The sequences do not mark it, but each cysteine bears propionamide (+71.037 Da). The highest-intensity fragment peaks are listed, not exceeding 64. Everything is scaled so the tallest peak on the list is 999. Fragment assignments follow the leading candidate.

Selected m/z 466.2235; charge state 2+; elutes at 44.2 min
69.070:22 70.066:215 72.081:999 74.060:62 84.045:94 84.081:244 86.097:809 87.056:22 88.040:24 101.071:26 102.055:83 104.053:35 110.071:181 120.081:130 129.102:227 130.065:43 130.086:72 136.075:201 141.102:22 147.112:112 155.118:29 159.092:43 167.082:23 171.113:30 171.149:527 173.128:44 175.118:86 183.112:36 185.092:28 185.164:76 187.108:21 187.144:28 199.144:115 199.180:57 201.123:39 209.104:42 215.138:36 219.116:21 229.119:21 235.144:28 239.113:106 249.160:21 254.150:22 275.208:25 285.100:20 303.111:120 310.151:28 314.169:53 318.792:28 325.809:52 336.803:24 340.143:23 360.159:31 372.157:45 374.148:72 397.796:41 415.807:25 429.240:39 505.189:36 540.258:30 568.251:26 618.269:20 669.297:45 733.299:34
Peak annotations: 303.111 -> y2; 374.148 -> y3; 505.189 -> y4; 618.269 -> y5; 733.299 -> y6; 199.144 -> b2; 314.169 -> b3; 102.055 -> y1-CH4SO; 239.113 -> y2-CH4SO; 285.100 -> y2-H2O; 310.151 -> y3-CH4SO; 669.297 -> y6-CH4SO; 171.149 -> a2; 201.123 -> int(DL-CO); 209.104 -> int(AH); 229.119 -> int(DL); 340.143 -> int(MAH); 360.159 -> int(DLM); 72.081 -> imm(V); 86.097 -> imm(L/I); 88.040 -> imm(D); 104.053 -> imm(M); 110.071 -> imm(H)
Rank 1: VVDLMAHM[Oxidation]
Confidence: weak, 40%
Alternative assignments: VVDLMAH[Oxidation]M - very weak, 10%
The site of the modification is ambiguous.
Measured neutral mass: 930.432 Da

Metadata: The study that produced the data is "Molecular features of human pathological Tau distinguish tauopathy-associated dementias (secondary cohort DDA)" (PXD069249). Sample species: Homo sapiens. Recorded for this sample: material: brain tissue, Brodmann area 39; extract: sarkosyl-insoluble fraction; clinical group: corticobasal degeneration. Proteins were cut into peptides with trypsin. The mass spectrometer used was Q Exactive HF, with HCD as the fragmentation method.